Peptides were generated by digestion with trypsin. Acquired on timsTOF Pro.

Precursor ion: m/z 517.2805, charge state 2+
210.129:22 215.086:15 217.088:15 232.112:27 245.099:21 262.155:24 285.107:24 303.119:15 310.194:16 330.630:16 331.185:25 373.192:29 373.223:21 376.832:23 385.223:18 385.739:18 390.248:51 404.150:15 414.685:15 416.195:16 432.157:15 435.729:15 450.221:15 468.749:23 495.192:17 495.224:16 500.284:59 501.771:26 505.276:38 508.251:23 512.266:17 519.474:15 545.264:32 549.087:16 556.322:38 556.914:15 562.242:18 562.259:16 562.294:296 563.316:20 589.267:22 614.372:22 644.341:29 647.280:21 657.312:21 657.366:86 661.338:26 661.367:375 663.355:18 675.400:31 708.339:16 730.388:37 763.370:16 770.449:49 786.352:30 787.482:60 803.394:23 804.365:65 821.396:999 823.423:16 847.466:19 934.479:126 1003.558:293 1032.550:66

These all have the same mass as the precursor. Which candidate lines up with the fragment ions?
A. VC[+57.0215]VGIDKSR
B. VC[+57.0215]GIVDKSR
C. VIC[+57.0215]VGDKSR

The answer is C, VIC[+57.0215]VGDKSR. Matches (b and y ions) = 5 for A, 4 for B and 9 for C.

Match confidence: 0.99
Matched peaks: 262.155 is y(2), 331.185 is y(6) 2+, 373.192 is b(3), 373.223 is y(3)-NH3, 390.248 is y(3), 432.157 is internal C[+57.0215]VGD, 505.276 is y(4), 545.264 is y(5)-NH3, 562.294 is y(5), 644.341 is y(6)-NH3, 661.367 is y(6), 803.394 is y(7)-H2O, 804.365 is y(7)-NH3, 821.396 is y(7), 934.479 is y(8)